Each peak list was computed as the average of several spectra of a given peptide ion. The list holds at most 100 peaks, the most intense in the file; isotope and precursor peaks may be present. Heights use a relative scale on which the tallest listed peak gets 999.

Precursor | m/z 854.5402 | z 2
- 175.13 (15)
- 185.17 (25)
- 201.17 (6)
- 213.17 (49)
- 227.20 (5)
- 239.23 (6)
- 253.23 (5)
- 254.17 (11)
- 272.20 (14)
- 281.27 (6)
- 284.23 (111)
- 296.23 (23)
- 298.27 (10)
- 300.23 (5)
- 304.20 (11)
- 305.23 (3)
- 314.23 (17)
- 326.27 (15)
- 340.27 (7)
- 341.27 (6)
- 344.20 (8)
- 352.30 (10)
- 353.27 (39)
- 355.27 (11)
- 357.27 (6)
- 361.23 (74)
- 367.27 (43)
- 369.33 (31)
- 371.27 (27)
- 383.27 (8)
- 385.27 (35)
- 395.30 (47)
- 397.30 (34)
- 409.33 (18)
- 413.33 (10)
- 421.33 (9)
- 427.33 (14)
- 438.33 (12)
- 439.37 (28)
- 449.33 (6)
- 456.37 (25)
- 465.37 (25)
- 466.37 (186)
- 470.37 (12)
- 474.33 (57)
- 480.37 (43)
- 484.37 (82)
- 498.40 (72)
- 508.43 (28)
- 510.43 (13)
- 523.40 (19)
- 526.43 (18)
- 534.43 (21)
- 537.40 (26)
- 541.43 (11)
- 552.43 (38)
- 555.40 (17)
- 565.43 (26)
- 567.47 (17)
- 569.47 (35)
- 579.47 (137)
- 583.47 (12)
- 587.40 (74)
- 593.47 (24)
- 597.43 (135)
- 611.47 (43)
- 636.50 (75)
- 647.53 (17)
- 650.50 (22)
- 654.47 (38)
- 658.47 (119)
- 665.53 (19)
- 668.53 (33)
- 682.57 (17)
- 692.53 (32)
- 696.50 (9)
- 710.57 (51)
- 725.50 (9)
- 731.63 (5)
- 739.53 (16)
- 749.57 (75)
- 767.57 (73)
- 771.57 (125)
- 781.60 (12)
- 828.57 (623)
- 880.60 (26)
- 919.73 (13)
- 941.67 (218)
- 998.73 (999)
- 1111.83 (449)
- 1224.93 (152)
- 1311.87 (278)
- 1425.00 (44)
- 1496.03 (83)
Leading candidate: LVALSLLGIGLALLGER (secure, 99%)
Mods: none
Elemental formula: C79H142N20O21
Theoretical neutral mass: 1707.0658 Da
Bonds covered: 13 of 16
Protein match: Serum paraoxonase/arylesterase 2 (Pon2, Q6AXM8)
Order taken from the database: L1-V2, G15-R17
Fragment ions:
y3: 361.23
y4: 474.33
y5: 587.40
y6: 658.47
y7: 771.57
y8: 828.57
y9: 941.67
y10: 998.73
y11: 1111.83
y12: 1224.93
y13: 1311.87
y14: 1425.00
y15: 1496.03
b2: 213.17
b3: 284.23
b4: 397.30
b5: 484.37
b6: 597.43
b7: 710.57
b8: 767.57
b9: 880.60
b5-H2O: 466.37
b6-H2O: 579.47
b7-H2O: 692.53
b8-H2O: 749.57
a2: 185.17
a4: 369.33

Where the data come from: Organism: Rattus norvegicus. Frag. method: CID. Low-resolution MS/MS; allow 0.5 m/z on fragment masses.